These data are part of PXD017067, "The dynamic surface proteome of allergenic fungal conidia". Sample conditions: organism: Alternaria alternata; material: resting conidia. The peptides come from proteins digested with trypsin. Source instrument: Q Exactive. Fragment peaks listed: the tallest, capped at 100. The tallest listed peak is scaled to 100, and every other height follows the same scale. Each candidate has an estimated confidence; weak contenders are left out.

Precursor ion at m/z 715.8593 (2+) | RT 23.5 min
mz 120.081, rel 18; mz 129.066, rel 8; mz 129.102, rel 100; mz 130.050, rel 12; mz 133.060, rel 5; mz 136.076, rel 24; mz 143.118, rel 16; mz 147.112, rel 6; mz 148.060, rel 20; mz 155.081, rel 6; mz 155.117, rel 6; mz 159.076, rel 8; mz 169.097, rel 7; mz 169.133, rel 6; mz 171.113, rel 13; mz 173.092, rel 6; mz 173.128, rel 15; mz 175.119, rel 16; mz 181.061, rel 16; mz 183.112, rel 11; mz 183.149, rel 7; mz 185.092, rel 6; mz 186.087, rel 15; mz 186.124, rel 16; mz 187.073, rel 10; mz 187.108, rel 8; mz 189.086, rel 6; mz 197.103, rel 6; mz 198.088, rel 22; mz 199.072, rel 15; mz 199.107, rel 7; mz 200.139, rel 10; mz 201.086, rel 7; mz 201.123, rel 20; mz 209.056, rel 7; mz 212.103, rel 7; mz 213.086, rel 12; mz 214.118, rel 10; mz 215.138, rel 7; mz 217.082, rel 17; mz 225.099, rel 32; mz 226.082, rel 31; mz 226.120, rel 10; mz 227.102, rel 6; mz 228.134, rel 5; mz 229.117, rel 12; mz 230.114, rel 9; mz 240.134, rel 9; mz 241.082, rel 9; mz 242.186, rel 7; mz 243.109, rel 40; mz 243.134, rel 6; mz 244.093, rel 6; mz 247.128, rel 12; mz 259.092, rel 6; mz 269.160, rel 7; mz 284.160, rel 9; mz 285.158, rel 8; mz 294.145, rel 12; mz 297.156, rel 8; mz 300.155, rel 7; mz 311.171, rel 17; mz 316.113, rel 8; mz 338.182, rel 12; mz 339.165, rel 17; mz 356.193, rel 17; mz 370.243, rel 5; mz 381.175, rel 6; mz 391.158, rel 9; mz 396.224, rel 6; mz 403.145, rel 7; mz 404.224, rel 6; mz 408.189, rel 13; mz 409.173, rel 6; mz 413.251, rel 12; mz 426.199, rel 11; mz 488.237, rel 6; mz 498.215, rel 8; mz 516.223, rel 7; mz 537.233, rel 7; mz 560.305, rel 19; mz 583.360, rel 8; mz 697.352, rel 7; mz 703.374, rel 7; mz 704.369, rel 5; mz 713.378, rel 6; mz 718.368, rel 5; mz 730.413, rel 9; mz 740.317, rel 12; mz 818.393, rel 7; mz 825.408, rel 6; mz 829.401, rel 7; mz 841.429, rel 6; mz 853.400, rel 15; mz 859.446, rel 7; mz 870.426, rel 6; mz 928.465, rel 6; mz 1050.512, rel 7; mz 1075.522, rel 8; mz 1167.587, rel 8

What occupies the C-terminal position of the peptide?
Glutamate, symbol E.

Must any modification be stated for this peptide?
No reportable modification.

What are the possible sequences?
QNLSEEGLKANVE
Match confidence: 99%
Next best: nothing close

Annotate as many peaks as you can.
130.050 y1-H2O, 148.060 y1, 225.099 b2-H2O, 226.082 b2-NH3, 229.117 y2-H2O, 243.109 b2, 247.128 y2, 285.158 internal ANV, 300.155 internal EGL, 316.113 internal EEG, 338.182 b3-H2O, 339.165 b3-NH3, 356.193 b3, 370.243 internal GLKA, 403.145 internal SEEG, 413.251 internal KANV, 426.199 b4-NH3, 560.305 y5, 713.378 y7-NH3, 730.413 y7, 740.317 b7-H2O, 841.429 y8-H2O, 853.400 b8-H2O, 859.446 y8, 1075.522 y10

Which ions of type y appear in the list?
y1, y2, y5, y7, y8 and y10.

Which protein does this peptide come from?
60S ribosomal protein L13 (AA0117_g1586, A0A4Q4NY87, Alternaria alternata), residues 102 to 114 (other genes whose proteins hold it: 1).